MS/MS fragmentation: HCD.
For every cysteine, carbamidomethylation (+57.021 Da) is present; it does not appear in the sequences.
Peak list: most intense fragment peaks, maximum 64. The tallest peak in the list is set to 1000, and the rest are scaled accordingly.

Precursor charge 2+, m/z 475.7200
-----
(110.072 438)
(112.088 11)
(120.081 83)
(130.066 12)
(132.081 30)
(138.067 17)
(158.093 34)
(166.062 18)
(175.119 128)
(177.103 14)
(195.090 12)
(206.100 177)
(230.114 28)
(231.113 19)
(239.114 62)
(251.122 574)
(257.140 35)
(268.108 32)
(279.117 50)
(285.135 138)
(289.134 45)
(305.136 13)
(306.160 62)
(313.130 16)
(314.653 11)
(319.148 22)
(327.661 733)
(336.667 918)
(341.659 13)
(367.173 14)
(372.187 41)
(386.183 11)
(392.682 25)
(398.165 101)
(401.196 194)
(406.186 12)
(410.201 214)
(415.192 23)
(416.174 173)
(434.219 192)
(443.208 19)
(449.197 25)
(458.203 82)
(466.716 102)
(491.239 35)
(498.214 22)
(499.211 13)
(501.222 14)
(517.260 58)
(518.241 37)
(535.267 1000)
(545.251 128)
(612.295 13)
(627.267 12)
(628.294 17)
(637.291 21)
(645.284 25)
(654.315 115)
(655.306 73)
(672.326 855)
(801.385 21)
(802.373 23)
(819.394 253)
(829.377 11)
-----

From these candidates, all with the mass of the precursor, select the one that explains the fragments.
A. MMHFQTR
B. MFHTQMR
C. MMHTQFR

The peptide is MFHTQMR (B). b and y ions matched: 3 for A, 11 for B and 3 for C.

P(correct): 0.99
Fragment ions: imm(H) 110.072; imm(R-NH3) 112.088; imm(F) 120.081; y(1)-NH3 158.093; y(1) 175.119; int TQ 230.114; int HT 239.114; a(2) 251.122; int FH-CO 257.140; b(2) 279.117; int FH 285.135; y(2)-NH3 289.134; y(2) 306.160; y(5)-H2O++ 327.661; y(5)++ 336.667; int HTQ 367.173; int FHT 386.183; b(3)-H2O 398.165; y(6)-H2O++ 401.196; y(6)++ 410.201; b(3) 416.174; y(3) 434.219; precursor-H2O++ 466.716; int HTQM 498.214; b(4)-H2O 499.211; y(4)-H2O 517.260; y(4)-NH3 518.241; y(4) 535.267; b(5)-H2O 627.267; b(5) 645.284; y(5)-H2O 654.315; y(5) 672.326; y(6)-H2O 801.385; y(6)-NH3 802.373; y(6) 819.394